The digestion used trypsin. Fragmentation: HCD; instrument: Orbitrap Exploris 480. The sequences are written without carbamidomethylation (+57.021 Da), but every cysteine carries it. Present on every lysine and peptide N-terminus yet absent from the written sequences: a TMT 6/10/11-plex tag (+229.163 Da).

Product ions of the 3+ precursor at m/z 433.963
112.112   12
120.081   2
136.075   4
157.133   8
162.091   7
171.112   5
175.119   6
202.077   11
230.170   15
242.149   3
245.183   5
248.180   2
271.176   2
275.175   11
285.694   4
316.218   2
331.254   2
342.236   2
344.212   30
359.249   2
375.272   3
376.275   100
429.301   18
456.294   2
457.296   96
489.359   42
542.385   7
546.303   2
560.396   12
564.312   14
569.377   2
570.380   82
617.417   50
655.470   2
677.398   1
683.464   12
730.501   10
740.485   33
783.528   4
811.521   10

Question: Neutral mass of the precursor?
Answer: Subtract 1.00728 from the m/z and multiply the result by 3: 1298.867 Da.

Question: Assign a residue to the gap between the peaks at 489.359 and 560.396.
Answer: With a residue mass of 71.037, alanine (A) matches the gap of 71.037.

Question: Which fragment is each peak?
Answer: 376.28 -> y1+, 457.30 -> b2+, 570.38 -> b3+, 617.42 -> y4+, 489.36 -> y2+, 740.49 -> b5+, 344.21 -> b1+, 429.30 -> a2+, 230.17 -> tag ion, 683.46 -> b4+, 560.40 -> y3+, 730.50 -> y5+, 811.52 -> b6+, 542.39 -> a3+, 171.11 -> internal LG, 245.18 -> y2++, 783.53 -> a6+, 242.15 -> internal LGA, 316.22 -> a1+, 655.47 -> a4+, 359.25 -> y1-NH3+

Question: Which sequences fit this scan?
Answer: NLLLGAIK
Probability correct: 0.99
Other candidates: none close

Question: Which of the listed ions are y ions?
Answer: y1, y2, y3, y4 and y5.

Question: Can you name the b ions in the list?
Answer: b1, b2, b3, b4, b5 and b6.

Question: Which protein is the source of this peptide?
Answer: Beta sliding clamp (dnaN, A0A1Z3W2L5, Chryseobacterium indologenes), residues 265 to 272 (not unique: other genes encoding it, 2).

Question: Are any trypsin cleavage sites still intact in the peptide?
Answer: None.